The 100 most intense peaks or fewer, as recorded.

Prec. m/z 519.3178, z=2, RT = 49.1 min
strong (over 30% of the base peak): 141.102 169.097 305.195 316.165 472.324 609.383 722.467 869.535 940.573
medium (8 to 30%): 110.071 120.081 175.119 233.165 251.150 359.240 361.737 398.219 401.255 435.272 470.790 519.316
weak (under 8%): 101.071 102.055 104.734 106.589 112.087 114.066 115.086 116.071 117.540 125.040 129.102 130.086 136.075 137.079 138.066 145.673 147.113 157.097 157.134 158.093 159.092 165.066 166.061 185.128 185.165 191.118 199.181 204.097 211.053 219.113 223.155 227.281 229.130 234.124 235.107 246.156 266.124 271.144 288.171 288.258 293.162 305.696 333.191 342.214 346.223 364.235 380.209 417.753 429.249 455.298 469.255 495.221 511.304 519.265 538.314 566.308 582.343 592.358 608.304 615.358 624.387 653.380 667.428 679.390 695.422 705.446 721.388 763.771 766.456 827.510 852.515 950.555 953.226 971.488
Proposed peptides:
#1 PAFIHILAR | 99%
Precursor error: +2.8 ppm | Backbone bonds with an ion: 8 of 8 | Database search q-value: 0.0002 | Specificity: one end was not made by the enzyme
Identified fragments: 175.119 y1 +R, 246.156 y2 +A, 359.240 y3 +L, 472.324 y4 +I, 609.383 y5 +H, 305.195 y5++, 722.467 y6 +I, 361.737 y6++, 869.535 y7 +F, 435.272 y7++, 940.573 y8 +A, 470.790 y8++, 169.097 b2 +PA, 316.165 b3 +F, 429.249 b4 +I, 566.308 b5 +H, 679.390 b6 +I, 158.093 y1-NH3, 229.130 y2-NH3, 342.214 y3-NH3, 455.298 y4-NH3, 592.358 y5-NH3, 705.446 y6-NH3, 852.515 y7-NH3, 141.102 a2, 288.171 a3, 401.255 a4, 538.314 a5, 519.316 p++, 157.134 internal-LA-CO, 185.128 internal-LA, 191.118 internal-AF-CO, 219.113 internal-AF, 223.155 internal-IH-CO, 251.150 internal-IH, 364.235 internal-IHI, 398.219 internal-FIH, 469.255 internal-AFIH, 511.304 internal-FIHI, 110.071 Imm-H, 112.087 Imm-R-NH3, 120.081 Imm-F, 305.696 y5++ iso1

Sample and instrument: Enzymatic digestion was performed using trypsin. Frag. method: HCD.